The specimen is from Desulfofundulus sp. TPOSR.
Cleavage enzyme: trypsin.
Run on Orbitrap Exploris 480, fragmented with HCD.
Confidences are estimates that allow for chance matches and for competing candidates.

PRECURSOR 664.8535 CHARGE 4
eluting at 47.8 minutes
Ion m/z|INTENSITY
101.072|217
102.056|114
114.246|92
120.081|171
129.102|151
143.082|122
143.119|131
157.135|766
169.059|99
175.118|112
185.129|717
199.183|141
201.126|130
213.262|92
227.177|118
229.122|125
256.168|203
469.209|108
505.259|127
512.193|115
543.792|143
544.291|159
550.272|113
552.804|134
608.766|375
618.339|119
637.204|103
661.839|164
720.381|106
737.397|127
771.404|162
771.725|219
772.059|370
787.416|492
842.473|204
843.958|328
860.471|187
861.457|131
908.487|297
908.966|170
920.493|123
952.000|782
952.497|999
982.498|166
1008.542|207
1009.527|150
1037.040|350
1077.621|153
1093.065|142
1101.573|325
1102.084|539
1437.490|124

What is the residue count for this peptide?
The peptide has 23 residues.

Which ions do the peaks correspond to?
{"y(1) +R": 175.118, "y(8)": 1077.621, "y(12)^2": 787.416, "y(13)^2 +L": 843.958, "y(14)^2 +E": 908.487, "y(15)^2 +S": 952.000, "y(16)^2 +I": 1008.542, "y(17)^2 +G": 1037.040, "y(18)^2 +E": 1101.573, "b(2) +AL": 185.129, "b(3) +A": 256.168, "y(18)-NH3^2": 1093.065, "b(8)-NH3": 737.397, "b(10)-H2O": 952.497, "a(2)": 157.135, "int(AA)": 143.082, "int(IS)": 201.126, "imm(Q)": 101.072, "imm(E)": 102.056, "y(18)^2 iso1": 1102.084}

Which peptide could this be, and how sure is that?
ALAAQEGISELTEEHWKVVNYLR [confident, 99%]